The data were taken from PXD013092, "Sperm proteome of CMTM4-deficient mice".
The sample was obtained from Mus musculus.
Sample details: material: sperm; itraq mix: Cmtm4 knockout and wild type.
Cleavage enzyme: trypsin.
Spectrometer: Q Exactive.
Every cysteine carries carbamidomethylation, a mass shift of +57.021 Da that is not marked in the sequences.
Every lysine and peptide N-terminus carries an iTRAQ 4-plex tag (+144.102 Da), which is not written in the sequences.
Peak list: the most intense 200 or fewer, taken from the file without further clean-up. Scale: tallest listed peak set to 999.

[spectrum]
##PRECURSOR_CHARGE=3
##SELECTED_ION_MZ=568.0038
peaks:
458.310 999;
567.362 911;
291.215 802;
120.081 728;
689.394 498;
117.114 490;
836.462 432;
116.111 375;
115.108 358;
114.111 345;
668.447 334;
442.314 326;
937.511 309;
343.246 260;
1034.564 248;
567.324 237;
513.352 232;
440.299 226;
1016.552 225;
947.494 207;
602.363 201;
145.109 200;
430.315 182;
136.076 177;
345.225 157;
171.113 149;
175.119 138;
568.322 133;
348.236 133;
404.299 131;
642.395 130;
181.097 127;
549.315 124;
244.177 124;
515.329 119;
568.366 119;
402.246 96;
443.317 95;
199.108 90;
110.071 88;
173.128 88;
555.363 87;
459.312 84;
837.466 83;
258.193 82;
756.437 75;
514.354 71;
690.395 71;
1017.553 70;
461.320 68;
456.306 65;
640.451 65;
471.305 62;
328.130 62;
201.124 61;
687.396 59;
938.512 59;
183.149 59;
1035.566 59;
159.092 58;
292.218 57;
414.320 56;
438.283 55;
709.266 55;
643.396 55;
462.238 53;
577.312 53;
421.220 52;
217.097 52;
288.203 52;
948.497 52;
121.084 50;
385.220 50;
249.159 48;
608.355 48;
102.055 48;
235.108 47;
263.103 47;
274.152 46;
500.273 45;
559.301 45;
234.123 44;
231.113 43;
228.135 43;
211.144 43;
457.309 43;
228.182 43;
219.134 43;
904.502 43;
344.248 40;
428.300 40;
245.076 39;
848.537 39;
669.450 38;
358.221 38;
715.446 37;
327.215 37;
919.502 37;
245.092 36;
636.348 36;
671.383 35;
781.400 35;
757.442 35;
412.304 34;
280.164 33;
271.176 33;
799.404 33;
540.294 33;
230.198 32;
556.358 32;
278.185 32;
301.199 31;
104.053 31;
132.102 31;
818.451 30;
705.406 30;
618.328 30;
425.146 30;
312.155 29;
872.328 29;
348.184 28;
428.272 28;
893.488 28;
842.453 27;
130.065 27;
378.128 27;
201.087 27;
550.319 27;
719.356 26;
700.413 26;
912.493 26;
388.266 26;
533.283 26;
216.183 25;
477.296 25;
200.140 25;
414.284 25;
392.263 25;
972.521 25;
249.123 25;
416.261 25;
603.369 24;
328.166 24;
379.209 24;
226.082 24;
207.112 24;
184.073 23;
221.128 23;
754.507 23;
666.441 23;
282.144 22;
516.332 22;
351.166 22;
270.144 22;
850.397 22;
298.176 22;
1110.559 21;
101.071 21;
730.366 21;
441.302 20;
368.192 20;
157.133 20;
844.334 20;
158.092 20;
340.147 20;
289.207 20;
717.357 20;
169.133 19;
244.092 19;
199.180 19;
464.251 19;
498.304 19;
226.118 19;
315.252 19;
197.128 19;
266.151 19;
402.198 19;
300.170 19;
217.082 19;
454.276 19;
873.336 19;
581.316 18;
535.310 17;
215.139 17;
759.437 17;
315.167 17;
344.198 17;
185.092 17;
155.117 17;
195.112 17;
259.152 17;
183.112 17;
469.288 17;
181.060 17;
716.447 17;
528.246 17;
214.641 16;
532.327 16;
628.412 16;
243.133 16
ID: ISLPLPTFSSLNLR
Probability correct: 99%
Not ruled out: none
Modifications: only the fixed ones; Monoisotopic mass: 1700.9947 Da; Precursor error: -3.0 ppm; Explained intensity: 53%; Cleavages seen: 13 of 13; Source protein: Vimentin (Vim, P20152); Location: 411-424; Measured neutral mass: 1700.990 Da
Assigned peaks: 114.11 -> reporter ion | 115.11 -> reporter ion | 116.11 -> reporter ion | 117.11 -> reporter ion | 120.08 -> imm F | 121.08 -> imm F 13C | 145.11 -> tag ion | 158.09 -> y1-17 | 171.11 -> PT-28 internal | 173.13 -> SL-28 internal | 175.12 -> y1 | 181.10 -> PT-18 internal | 183.11 -> SL-18 internal | 183.15 -> LP-28 internal | 199.11 -> PT internal | 200.14 -> LN-28 internal | 201.12 -> SL internal | 207.11 -> FS-28 internal | 211.14 -> LP internal | 217.10 -> FS-18 internal | 221.13 -> TF-28 internal | 228.14 -> LN internal | 230.20 -> a1 | 231.11 -> TF-18 internal | 235.11 -> FS internal | 249.12 -> TF internal | 258.19 -> b1 | 271.18 -> y2-17 | 280.16 -> SLP-18 internal | 288.20 -> y2 | 289.21 -> y2 13C | 298.18 -> SLP internal | 315.17 -> SLN internal | 327.22 -> b2-18 | 345.23 -> b2 | 385.22 -> y3-17 | 402.20 -> SSLN internal | 402.25 -> y3 | 430.32 -> a3 | 440.30 -> b3-18 | 441.30 -> b3-18 13C | 458.31 -> b3 | 459.31 -> b3 13C | 498.30 -> y4-17 | 515.33 -> y4 | 516.33 -> y4 13C | 555.36 -> b4 | 602.36 -> y5 | 603.37 -> y5 13C | 640.45 -> a5 | 668.45 -> b5 | 669.45 -> b5 13C | 671.38 -> y6-18 | 689.39 -> y6 | 690.40 -> y6 13C | 818.45 -> y7-18 | 836.46 -> y7 | 837.47 -> y7 13C | 848.54 -> b7-18 | 919.50 -> y8-18 | 937.51 -> y8 | 938.51 -> y8 13C | 1016.55 -> y9-18 | 1017.55 -> y9-18 13C | 1034.56 -> y9 | 1035.57 -> y9 13C